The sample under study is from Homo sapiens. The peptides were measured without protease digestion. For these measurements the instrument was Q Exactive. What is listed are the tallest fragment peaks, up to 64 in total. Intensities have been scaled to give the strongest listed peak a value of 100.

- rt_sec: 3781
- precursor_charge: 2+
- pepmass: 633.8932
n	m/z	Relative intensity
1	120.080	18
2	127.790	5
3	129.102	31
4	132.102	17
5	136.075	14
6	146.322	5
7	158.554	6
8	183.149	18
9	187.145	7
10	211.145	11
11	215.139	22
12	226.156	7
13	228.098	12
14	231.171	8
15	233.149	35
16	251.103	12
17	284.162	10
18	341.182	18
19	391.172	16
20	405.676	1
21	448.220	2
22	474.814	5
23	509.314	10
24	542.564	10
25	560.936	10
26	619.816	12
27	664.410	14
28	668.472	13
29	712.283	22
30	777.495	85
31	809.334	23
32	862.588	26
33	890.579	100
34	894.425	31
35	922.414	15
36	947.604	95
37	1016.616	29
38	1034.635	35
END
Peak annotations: y1 +L = 132.102, y2 +T = 233.149, b2 +IP = 211.145, b6 = 664.410, b7 +L = 777.495, b8 +I = 890.579, b9 +G = 947.604, b10 +S = 1034.635, y2-H2O = 215.139, b10-H2O = 1016.616, b10-NH3^2+ = 509.314, a2 = 183.149, a8 = 862.588
Assignment: IPRPLSLIGSTL (very strong)
Modifications: none; Calculated mass: 1265.7707 Da; Mass error: +0.9 ppm; Cleavages seen: 7 of 11; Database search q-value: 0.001; Protein: Dedicator of cytokinesis protein 10 (DOCK10, Q96BY6); Location: 1313-1324; Protein's organism: Homo sapiens